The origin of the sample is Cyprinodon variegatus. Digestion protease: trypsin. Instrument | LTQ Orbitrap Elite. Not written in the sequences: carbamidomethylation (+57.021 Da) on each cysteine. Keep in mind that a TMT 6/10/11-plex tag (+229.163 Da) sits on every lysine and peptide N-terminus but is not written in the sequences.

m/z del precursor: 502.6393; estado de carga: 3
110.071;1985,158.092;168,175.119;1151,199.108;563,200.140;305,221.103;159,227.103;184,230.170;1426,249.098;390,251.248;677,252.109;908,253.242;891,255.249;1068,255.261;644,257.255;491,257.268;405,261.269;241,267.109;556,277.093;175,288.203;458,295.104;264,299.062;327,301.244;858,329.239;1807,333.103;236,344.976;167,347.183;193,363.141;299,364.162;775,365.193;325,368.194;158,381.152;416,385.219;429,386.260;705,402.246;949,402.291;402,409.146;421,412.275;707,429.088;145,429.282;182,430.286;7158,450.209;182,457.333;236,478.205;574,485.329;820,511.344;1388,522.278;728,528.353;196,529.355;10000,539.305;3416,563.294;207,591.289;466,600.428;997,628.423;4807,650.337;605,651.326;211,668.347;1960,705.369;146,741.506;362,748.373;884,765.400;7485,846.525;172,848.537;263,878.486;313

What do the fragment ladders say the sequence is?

A neutral mass of 1504.896 Da follows from the precursor at m/z 502.6393 with charge 3+.

y fragments, read from the C-terminus, starting with one water and one proton (19.018):
y1 175.119: +156.101 = R
y2 288.203: +113.084 = L/I
y3 402.246: +114.043 = N
y4 539.305: +137.059 = H
y5 668.347: +129.042 = E
y6 765.400: +97.053 = P
y7 878.486: +113.086 = L/I
Subtracting the last y ion from MH+: 627.42 = unidentified residues

b ions: N-terminus first, starting mass one proton (1.007):
b1 329.239: +328.232 = V with the terminal +229.16
b2 430.286: +101.047 = T
b3 529.355: +99.069 = V
b4 628.423: +99.068 = V
b5 741.506: +113.083 = L/I

For the matched peptide, VTVVIPEHNLR, the calculated mass is 1504.893 Da. The ladders do not distinguish L from I.

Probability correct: 0.99
Explained peaks: 175.119 = y1, 288.203 = y2, 402.246 = y3, 539.305 = y4, 668.347 = y5, 765.400 = y6, 878.486 = y7, 329.239 = b1, 430.286 = b2, 529.355 = b3, 628.423 = b4, 741.506 = b5, 158.092 = y1-NH3, 385.219 = y3-NH3, 522.278 = y4-NH3, 650.337 = y5-H2O, 651.326 = y5-NH3, 748.373 = y6-NH3, 412.275 = b2-H2O, 511.344 = b3-H2O, 301.244 = a1, 402.291 = a2, 600.428 = a4, 199.108 = int(PE-CO), 227.103 = int(PE), 249.098 = int(EH-H2O), 252.109 = int(HN), 267.109 = int(EH), 363.141 = int(EHN-H2O), 364.162 = int(PEH), 365.193 = int(HNL), 381.152 = int(EHN), 478.205 = int(PEHN), 591.289 = int(PEHNL), 110.071 = imm(H), 230.170 = intact tag